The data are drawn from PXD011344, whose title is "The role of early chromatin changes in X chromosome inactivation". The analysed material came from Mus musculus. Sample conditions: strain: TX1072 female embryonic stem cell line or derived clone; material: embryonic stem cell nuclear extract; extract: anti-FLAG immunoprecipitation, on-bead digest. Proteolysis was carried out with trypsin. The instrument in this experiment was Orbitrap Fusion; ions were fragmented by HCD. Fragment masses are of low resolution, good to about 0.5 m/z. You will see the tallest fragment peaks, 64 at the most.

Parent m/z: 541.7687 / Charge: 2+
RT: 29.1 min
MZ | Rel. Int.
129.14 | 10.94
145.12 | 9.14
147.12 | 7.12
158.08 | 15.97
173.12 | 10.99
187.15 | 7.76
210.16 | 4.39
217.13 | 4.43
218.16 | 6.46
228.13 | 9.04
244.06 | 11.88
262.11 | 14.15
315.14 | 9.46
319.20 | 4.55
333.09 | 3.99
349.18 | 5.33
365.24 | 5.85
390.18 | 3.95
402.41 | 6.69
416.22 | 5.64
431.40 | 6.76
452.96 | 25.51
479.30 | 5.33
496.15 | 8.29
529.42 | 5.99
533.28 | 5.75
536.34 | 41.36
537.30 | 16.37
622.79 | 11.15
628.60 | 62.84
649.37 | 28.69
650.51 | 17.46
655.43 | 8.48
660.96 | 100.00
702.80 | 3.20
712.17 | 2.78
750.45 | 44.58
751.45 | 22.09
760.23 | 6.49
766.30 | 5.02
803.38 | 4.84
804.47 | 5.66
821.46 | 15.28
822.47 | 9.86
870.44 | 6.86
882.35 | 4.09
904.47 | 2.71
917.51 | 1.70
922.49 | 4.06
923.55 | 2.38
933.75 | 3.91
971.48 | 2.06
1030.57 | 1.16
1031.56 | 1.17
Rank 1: GCTATLGNFAK (confidence 99%)
Elemental formula: C46H75N13O15S
Monoisotopic mass: 1081.5226 Da
Mass error: +0.2 ppm
Share of listed intensity explained: 47%
Bond coverage: 9 of 10
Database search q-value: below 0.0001
Measured neutral mass: 1081.523 Da
Order not shown by the fragments: G1-C2
Fragment matches:
  129.14 y1-H2O+
  147.12 y1+
  218.16 y2+
  244.06 b3-H2O+
  262.11 b3+
  315.14 b4-H2O+
  333.09 b4+
  365.24 y3+
  416.22 b5-H2O+
  452.96 y9-H2O++
  479.30 y4+
  536.34 y5+
  537.30 y5+ iso1
  649.37 y6+
  750.45 y7+
  751.45 y7+ iso1
  803.38 y8-H2O+
  804.47 y8-NH3+
  821.46 y8+
  822.47 y8+ iso1
  904.47 y9-H2O+
  922.49 y9+
  923.55 y9+ iso1